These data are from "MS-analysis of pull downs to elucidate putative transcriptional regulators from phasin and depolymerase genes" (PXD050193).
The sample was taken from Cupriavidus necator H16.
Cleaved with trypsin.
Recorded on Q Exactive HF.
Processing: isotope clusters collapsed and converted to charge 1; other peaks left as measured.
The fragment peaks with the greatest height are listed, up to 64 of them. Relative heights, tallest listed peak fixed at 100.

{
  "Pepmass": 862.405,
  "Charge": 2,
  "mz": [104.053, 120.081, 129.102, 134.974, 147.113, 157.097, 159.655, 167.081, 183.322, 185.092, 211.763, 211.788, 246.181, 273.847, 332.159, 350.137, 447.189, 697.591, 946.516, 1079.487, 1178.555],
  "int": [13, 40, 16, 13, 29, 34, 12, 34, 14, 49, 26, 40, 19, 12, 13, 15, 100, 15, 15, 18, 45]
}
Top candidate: PSFDVVC(cam)EANMVEVK
Match confidence: high, 99%
Calculated monoisotopic mass: 1722.7957 Da | Intensity explained: 74% | Backbone bonds with an ion: 7 of 14 | Protein: Nucleotide-binding protein H16_A3060 (H16_A3060, Q0K786) | Position in protein: 2-16 | Taxon: Cupriavidus necator | Observed mass: 1722.795 Da | Order taken from the database: P1-S2, C7-E13
Marked peaks: 104.053 (imm. M); 120.081 (imm. F); 129.102 (y1-H2O); 147.113 (y1); 157.097 (a2); 167.081 (b2-H2O); 185.092 (b2); 246.181 (y2); 332.159 (b3); 350.137 (int. SFD); 447.189 (b4); 1079.487 (y9); 1178.555 (y10)